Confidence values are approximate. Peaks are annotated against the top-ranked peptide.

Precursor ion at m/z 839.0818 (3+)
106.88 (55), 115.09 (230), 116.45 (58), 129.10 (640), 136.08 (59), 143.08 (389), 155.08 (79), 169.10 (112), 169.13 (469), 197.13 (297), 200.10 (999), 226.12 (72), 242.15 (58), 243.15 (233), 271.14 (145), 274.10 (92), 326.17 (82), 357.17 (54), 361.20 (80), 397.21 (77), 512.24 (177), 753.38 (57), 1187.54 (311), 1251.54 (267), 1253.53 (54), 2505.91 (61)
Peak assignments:
b3 200.10
int. PV-CO 169.13
b2 143.08
int. PV 197.13
y10 1251.54
a4 243.15
a2 115.09
int. PVEAD 512.24
b4 271.14
int. AP 169.10
int. PVE 326.17
y2 361.20
int. PG 155.08
int. APVE 397.21
int. GAP 226.12
int. IGA 242.15
int. ADIG 357.17
Proposed sequence: AAGAPVEADIGALKPGEM(ox)MTVEWR - very low, 30% or AAGAPVEADIGALKPGEMM(ox)TVEWR - very low, 30% or another sequence or form - low, 40%
Precursor neutral mass: 2514.224 Da

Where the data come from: Sample species: Cupriavidus necator H16. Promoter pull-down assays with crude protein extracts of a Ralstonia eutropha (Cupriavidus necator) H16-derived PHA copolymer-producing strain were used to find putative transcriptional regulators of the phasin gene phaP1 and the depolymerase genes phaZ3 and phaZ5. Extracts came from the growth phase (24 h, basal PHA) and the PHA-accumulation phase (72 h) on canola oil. Recorded for this sample: strain: Re2058/pCB113 (derived from H16); material: promoter pull-down eluate from crude protein extract; medium: mineral salts medium with canola oil and urea; treatment: promoter DNA pull-down. Protease used: trypsin. For these measurements the instrument was Q Exactive HF. Charge deconvolution was applied to those fragments whose charge was readable.